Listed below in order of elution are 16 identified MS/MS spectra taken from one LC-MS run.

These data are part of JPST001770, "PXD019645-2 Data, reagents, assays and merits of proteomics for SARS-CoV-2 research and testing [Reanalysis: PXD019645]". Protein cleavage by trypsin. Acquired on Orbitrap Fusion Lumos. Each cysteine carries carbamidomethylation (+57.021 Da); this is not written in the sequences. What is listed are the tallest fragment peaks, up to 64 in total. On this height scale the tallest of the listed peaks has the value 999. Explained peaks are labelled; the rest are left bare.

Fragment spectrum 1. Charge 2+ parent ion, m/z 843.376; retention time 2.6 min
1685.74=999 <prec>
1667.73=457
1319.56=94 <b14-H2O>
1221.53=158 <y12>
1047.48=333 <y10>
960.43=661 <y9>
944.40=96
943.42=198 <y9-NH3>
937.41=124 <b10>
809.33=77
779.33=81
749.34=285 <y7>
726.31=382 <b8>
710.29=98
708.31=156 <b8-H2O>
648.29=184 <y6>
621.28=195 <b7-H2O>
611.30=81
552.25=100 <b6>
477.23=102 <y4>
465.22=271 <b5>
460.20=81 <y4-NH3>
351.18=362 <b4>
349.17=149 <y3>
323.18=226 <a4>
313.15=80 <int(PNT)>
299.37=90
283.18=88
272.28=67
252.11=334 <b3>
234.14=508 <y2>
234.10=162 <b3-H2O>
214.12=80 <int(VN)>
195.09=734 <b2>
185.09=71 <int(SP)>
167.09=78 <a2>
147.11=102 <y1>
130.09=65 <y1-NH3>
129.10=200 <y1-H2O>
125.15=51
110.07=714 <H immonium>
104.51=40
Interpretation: HGGVNSSSPNTGNQDSK - 0.99
Share of listed intensity explained: 87%

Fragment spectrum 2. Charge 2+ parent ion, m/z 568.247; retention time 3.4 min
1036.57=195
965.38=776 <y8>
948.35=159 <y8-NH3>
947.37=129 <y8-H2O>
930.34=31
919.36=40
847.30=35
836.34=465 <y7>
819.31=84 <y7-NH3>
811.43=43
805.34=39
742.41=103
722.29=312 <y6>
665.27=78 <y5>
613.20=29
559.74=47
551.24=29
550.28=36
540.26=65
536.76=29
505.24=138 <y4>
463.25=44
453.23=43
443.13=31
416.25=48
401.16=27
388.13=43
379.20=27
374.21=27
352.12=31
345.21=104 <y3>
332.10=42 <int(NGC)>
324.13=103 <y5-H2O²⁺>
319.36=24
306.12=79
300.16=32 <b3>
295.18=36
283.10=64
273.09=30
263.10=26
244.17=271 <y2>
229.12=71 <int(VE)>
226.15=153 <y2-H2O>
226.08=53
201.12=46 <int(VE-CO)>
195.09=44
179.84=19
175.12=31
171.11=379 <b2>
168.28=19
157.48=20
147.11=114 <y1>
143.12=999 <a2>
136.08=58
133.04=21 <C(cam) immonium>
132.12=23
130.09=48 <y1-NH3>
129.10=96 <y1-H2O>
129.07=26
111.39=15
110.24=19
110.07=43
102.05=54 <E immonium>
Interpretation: AVENGCCTPK - 0.99
Share of listed intensity explained: 74%

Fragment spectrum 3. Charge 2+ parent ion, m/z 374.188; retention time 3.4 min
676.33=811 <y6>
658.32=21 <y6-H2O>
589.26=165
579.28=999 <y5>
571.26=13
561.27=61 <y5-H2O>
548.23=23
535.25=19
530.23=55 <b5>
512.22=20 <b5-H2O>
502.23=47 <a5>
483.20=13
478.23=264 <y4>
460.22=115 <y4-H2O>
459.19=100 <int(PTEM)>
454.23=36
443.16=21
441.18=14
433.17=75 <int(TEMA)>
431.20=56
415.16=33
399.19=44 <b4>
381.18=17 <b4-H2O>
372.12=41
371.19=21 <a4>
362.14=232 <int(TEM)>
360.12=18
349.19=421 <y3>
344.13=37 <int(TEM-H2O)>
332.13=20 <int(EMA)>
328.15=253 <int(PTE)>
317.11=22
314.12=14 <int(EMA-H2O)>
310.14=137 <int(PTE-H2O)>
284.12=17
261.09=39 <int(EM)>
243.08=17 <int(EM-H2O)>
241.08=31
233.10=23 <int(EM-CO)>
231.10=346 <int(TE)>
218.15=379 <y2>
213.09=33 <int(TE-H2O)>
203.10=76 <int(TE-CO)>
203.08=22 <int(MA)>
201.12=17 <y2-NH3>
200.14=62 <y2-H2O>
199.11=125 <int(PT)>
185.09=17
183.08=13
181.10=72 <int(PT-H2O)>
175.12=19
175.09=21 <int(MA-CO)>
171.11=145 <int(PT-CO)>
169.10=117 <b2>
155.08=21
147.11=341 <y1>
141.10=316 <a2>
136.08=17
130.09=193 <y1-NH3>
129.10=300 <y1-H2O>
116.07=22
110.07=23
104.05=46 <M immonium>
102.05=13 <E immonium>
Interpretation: APTEMAK - 0.99
Share of listed intensity explained: 91%

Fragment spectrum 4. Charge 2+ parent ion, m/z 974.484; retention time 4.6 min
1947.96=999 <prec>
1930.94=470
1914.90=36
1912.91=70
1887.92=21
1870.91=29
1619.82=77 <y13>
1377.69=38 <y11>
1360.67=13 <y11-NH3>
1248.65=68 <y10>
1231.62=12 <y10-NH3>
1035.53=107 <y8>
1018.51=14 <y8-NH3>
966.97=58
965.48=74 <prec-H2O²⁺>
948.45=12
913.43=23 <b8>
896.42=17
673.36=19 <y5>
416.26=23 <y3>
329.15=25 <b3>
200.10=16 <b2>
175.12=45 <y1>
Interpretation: QAELEEGRPQHQEQLR - 0.99
Share of listed intensity explained: 69%

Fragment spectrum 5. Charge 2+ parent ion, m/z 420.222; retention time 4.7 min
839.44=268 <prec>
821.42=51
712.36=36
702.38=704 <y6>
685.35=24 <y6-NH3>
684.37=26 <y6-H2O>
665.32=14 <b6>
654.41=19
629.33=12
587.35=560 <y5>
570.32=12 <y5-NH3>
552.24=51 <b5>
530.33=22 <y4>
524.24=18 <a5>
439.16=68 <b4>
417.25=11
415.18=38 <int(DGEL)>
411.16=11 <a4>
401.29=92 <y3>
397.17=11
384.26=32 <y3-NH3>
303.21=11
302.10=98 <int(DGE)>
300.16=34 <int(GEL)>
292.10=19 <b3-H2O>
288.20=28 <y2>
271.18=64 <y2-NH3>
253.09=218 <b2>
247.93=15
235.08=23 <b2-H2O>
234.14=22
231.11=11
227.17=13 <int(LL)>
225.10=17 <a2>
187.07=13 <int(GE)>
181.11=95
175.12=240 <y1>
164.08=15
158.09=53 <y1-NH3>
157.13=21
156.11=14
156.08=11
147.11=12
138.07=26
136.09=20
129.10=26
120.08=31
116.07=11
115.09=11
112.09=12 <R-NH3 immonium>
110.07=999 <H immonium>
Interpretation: HDGELLR - 0.99
Share of listed intensity explained: 89%

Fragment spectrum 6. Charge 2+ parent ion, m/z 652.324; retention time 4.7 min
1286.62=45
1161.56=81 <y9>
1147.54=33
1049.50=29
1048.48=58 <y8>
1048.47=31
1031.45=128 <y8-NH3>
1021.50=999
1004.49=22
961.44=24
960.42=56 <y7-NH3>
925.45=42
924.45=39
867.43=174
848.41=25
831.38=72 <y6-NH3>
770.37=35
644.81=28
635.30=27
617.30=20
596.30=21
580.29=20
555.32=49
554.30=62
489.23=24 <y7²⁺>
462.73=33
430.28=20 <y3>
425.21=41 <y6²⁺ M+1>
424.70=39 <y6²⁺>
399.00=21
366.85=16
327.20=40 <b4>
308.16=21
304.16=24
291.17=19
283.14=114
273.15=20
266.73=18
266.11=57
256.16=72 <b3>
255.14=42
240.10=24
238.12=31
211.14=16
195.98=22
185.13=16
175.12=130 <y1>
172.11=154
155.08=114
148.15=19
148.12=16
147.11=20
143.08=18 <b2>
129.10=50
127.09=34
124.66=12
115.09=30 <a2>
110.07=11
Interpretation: AAIAECEEVRR - 0.99
Share of listed intensity explained: 23%

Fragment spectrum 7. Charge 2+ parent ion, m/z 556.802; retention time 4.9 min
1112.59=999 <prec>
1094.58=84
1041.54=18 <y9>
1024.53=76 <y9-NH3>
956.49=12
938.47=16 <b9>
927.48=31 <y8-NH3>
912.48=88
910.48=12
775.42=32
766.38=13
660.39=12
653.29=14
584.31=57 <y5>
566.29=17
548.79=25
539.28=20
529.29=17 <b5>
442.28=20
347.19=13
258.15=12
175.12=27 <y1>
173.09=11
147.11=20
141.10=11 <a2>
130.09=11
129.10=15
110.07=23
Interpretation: APGFRPPSQR - 0.90
Share of listed intensity explained: 73%
Likely co-fragmented peptide: AEHDSILAEK [z=2] - 147.11 = y1; 347.19 = y3; 653.29 = b6; 660.39 = y6; 775.42 = y7; 912.48 = y8

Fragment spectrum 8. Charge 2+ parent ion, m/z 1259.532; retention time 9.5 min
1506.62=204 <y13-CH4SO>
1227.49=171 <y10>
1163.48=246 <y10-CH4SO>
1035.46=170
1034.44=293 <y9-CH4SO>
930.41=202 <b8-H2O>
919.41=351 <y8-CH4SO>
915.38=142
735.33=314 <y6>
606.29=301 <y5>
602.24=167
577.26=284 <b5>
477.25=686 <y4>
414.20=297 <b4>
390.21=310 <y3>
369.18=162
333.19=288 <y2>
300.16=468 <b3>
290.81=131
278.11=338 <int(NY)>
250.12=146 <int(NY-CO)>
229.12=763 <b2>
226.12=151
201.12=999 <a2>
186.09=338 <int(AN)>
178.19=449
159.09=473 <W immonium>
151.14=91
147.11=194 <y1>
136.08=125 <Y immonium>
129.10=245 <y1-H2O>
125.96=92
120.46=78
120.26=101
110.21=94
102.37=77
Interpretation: DIANYNKEDDIEDTM[Oxidation]EESGWK - 0.99
Share of listed intensity explained: 81%

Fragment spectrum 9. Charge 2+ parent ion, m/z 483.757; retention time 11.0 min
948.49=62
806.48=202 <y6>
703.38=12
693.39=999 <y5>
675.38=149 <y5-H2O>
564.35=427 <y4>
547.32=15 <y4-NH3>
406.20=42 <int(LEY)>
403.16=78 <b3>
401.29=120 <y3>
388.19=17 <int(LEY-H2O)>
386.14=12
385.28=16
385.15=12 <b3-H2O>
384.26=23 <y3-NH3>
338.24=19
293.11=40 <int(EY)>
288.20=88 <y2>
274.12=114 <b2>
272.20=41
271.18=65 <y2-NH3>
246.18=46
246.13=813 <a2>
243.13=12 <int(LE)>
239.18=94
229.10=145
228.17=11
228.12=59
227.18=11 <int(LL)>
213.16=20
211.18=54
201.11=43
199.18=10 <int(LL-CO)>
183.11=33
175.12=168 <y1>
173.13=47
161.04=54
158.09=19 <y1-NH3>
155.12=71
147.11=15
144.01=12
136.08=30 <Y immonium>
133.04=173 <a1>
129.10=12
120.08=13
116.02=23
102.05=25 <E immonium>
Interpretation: CLEYLLR - 0.99
Share of listed intensity explained: 80%

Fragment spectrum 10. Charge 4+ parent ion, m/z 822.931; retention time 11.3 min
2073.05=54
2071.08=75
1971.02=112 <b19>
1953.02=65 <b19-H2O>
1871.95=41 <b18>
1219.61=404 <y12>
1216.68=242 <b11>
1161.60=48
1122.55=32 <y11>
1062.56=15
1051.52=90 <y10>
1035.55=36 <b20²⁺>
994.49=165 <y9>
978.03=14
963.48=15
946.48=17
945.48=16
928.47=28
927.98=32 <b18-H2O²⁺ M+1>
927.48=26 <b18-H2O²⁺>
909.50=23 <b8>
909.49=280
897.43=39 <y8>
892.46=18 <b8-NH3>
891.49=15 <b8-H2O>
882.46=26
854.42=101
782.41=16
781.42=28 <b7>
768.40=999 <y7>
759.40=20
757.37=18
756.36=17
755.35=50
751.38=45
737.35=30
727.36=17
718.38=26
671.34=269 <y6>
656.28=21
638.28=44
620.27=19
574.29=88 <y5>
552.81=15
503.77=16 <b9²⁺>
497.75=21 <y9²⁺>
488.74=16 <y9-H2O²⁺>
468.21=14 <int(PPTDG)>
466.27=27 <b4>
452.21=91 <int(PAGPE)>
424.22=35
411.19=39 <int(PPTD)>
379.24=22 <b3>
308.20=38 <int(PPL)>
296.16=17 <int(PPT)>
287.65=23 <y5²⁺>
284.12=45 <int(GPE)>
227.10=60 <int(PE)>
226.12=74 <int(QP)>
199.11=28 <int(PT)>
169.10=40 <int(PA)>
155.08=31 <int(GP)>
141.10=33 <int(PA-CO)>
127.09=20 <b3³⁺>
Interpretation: KHISPAFQPPLPPTDGSTVVPAGPEPPPQSSR - 0.99
Share of listed intensity explained: 76%

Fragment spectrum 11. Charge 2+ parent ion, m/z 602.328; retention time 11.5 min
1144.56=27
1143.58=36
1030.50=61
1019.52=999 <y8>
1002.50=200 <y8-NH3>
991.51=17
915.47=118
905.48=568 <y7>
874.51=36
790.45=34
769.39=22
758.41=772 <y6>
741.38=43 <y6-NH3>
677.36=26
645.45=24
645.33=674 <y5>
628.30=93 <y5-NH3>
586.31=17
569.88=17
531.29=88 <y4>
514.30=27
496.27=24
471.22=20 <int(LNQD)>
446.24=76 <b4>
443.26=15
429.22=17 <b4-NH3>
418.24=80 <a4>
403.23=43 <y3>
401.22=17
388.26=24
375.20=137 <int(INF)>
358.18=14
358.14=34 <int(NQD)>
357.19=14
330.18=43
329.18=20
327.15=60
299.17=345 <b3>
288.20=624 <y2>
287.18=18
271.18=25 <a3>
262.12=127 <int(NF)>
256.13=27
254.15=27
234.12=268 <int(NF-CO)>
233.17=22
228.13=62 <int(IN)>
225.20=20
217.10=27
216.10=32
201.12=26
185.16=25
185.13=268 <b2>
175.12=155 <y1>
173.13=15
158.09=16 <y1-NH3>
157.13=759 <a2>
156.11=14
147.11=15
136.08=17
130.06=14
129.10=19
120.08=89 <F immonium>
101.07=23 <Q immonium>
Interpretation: AINFLNQDIR - 0.99
Share of listed intensity explained: 87%

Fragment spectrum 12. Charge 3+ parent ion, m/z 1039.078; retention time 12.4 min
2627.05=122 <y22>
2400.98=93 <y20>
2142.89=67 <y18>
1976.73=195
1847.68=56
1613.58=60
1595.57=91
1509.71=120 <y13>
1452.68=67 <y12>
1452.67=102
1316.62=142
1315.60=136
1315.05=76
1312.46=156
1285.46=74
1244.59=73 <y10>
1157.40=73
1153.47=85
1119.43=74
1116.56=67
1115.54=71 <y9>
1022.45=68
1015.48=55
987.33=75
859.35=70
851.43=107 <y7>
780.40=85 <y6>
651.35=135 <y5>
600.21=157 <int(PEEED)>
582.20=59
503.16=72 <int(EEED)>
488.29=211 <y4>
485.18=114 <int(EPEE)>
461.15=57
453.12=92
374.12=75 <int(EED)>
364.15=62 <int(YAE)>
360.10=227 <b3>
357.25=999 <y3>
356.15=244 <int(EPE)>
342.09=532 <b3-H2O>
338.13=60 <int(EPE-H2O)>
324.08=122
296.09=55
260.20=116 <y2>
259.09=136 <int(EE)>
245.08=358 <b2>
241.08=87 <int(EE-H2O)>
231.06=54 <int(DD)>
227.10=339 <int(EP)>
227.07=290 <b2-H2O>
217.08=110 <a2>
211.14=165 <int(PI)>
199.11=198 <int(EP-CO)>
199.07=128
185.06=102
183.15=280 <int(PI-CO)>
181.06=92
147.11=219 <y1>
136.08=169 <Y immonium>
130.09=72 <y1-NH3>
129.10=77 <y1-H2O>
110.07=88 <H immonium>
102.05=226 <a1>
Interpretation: EDDEPEEEDEEEMGHAETYAEYMPIK - 0.99
Share of listed intensity explained: 74%

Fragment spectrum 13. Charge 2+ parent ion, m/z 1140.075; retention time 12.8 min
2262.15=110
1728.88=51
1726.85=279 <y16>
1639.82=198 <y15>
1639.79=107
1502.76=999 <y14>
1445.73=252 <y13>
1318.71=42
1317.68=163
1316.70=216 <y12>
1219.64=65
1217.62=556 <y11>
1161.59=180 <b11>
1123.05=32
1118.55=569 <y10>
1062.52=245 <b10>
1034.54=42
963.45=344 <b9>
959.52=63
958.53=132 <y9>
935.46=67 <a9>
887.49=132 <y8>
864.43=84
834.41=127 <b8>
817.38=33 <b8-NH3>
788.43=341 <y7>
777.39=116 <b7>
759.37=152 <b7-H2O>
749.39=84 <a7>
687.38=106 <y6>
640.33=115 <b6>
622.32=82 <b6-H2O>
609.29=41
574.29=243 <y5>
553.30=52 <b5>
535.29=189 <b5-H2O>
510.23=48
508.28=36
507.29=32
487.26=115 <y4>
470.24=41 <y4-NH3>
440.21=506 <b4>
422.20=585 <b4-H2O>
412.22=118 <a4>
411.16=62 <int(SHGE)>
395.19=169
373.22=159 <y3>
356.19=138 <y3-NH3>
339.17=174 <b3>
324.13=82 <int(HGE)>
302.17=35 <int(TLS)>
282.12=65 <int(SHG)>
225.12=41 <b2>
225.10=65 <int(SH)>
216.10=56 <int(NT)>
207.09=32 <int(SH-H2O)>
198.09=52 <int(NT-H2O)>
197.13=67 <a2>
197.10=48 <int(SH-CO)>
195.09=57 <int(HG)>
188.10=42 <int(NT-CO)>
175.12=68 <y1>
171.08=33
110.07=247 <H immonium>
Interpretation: [Gln->pyro-Glu]-QINTLSHGEVVCAVTISNPTR - 0.99
Share of listed intensity explained: 89%

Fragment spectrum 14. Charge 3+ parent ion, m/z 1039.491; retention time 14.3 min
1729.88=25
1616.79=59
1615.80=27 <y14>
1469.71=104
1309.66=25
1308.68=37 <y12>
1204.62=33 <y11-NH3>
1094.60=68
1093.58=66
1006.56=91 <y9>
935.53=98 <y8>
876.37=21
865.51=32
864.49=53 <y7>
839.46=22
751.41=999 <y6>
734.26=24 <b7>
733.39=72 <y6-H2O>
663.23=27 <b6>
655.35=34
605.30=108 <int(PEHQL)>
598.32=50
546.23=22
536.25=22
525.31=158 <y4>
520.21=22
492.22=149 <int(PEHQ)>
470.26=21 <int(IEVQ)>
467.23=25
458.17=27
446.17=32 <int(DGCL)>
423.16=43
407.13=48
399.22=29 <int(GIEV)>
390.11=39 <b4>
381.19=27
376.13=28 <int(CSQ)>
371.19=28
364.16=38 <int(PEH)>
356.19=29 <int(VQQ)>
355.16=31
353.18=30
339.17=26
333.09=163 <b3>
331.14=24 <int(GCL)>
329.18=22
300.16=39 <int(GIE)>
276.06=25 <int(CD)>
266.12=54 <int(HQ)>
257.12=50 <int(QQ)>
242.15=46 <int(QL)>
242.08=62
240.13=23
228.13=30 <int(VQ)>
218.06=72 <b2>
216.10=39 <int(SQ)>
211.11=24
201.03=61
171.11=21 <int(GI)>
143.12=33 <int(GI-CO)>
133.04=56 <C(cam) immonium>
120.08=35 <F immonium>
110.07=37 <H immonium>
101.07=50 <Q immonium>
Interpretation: GCDGCLAGIEVQQLFCSQSAAIPEHQLK - 0.90
Share of listed intensity explained: 73%

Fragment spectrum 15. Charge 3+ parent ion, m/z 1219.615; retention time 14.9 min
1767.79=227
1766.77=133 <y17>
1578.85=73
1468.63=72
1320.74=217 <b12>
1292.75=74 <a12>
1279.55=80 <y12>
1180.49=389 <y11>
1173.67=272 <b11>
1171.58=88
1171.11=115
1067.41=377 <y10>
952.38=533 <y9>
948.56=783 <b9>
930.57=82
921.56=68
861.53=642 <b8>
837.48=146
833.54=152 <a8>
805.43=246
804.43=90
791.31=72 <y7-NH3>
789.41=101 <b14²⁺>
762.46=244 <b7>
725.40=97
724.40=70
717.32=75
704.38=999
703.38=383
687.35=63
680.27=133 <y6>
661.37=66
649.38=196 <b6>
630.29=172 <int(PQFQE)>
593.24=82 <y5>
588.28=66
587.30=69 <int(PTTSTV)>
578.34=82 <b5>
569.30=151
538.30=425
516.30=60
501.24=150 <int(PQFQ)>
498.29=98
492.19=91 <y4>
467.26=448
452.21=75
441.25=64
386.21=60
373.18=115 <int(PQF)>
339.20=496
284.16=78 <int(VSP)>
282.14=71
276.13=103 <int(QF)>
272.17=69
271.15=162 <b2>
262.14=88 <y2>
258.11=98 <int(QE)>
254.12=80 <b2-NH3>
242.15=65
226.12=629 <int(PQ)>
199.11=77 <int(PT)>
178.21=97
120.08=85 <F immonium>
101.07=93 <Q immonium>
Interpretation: NRPPIAIVSPQFQEISLPTTSTVIDGSQSTDDDK - 0.99
Share of listed intensity explained: 56%

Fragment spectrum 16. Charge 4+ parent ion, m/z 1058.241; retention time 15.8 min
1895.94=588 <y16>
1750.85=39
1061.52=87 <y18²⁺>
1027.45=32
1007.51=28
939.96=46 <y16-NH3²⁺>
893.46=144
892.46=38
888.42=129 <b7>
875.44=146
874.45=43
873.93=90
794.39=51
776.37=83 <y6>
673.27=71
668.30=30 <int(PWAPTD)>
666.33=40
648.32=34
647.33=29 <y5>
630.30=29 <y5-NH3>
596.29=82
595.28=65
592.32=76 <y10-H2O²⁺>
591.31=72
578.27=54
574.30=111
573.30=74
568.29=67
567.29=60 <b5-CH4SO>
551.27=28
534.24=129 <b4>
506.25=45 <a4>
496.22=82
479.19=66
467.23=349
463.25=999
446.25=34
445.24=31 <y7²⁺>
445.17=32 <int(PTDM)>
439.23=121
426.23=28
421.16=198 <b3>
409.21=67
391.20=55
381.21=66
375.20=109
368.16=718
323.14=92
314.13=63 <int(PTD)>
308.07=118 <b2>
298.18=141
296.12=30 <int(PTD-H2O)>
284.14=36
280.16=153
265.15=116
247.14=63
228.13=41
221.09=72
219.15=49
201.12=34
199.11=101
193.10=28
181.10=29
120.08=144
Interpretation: CM[Oxidation]LLPWAPTDMLDLSSCTPEPPAEHYQAILEENKEK - 0.90
Share of listed intensity explained: 26%